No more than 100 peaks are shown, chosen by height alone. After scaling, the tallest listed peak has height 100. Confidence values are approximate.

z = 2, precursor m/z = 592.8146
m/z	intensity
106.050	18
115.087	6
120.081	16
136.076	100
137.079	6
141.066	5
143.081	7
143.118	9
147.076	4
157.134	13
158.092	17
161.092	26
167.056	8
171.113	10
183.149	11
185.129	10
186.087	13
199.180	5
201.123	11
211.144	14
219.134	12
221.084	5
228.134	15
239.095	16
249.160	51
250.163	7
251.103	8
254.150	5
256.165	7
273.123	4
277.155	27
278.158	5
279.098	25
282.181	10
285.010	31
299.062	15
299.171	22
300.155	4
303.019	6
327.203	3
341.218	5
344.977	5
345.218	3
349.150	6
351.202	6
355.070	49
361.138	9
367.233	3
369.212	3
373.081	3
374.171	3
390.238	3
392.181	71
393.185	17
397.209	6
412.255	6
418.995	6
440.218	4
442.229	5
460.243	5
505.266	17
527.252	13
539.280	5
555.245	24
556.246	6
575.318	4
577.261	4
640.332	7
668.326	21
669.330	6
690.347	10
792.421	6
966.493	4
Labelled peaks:
ion	m/z
y1	106.05
Y immonium	136.08
Y immonium 13C	137.08
y2-H2O	201.12
y2	219.13
a2	249.16
a2 13C	250.16
b2	277.16
b2 13C	278.16
int. INA	299.17
int. LIN	341.22
b3-H2O	374.17
int. YLI	390.24
b3	392.18
b3 13C	393.19
int. LINA	412.26
int. IDYL	505.27
a4	527.25
b4	555.25
b4 13C	556.25
a5	640.33
b5	668.33
b5 13C	669.33
b8	966.49
Ranking:
#1 YIDYLINALS, firm, 99%
Modified residues: none; Molecular formula: C56H85N11O17; Theoretical neutral mass: 1183.6125 Da; Share of listed intensity explained: 50%; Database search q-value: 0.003; Measured neutral mass: 1183.615 Da; Termini: one end was not made by the enzyme; Order not fixed by the main ion series: Y1-I2, I6-A8

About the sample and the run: Origin (species): Synechococcus elongatus PCC 7942 = FACHB-805. Isolated thylakoid membranes digested in-solution with trypsin (Rapigest, ammonium bicarbonate), C18 StageTip desalting; nanoLC-MS/MS on a Q Exactive in data-dependent top-10 mode; label-free quantification in Progenesis QI. Recorded for this sample: strain: PCC 7942; material: isolated thylakoid membranes; genotype: wild type; medium: BG11; treatment: growth light (40 µmol photons m-2 s-1); time: 14 days. Proteolysis was carried out with trypsin. The measurements were made on Q Exactive.